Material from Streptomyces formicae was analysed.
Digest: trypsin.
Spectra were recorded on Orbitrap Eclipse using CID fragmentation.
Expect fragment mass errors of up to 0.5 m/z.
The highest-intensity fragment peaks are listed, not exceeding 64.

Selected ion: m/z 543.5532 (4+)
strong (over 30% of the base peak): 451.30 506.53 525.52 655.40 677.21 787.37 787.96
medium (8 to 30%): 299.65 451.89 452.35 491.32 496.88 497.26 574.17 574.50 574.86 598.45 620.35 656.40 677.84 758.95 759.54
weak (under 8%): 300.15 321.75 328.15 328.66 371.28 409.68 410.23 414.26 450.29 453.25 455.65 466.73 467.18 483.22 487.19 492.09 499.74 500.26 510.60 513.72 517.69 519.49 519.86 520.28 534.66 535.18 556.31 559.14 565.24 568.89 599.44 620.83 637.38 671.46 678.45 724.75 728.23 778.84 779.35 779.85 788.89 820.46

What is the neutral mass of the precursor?
2170.184 Da, where the mass equals 4 times (m/z − 1.00728).

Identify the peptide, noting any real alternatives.
#1 [+304.2071]-EHAVWALQNYGFK[+304.2071]	0.99

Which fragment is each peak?
299.65 y2++, 451.30 y1, 556.31 b7++, 598.45 y2, 599.44 y2 M+1, 620.35 b8++, 655.40 y3, 656.40 y3 M+1, 677.21 b9++, 758.95 b10++, 787.37 b11++

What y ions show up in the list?
y1, y2 and y3.

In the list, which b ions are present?
b7, b8, b9, b10 and b11.